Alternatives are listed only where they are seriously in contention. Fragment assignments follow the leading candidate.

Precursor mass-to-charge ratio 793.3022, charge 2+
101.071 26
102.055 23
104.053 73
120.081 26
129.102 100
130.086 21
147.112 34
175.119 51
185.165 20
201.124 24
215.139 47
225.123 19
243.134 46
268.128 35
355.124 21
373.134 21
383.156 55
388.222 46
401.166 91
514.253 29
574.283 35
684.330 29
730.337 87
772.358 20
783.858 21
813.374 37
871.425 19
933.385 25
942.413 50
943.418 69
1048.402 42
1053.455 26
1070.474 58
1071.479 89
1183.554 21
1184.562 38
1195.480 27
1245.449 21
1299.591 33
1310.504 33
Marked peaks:
- 102.055: imm. E
- 104.053: imm. M
- 120.081: imm. F
- 129.102: y1-H2O
- 130.086: y1-NH3
- 147.112: y1
- 388.222: y4
- 401.166: y8-NH3(2+)
- 574.283: y6
- 933.385: y9
- 1048.402: y10
- 1195.480: y11
- 1310.504: y12
Suggested sequence: SGMDFDDEDGEGPSK - 99%
Modifications: none; Elemental formula: C63H92N16O30S; Calculated monoisotopic mass: 1584.5886 Da; Mass error: +0.8 ppm; Matched intensity: 36%; Bond coverage: 7 of 14; Protein: Aryl hydrocarbon receptor nuclear translocator 2 (ARNT2, Q9HBZ2); Organism: Homo sapiens; Observed mass: 1584.590 Da

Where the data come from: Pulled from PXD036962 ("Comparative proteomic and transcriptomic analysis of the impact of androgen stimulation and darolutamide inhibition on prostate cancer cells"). Taxon: Homo sapiens. Sample details: strain: VCaP; material: prostate cancer cell line. The proteins had been digested by trypsin. The peptide ions were fragmented by HCD; the mass spectrometer was Q Exactive Plus.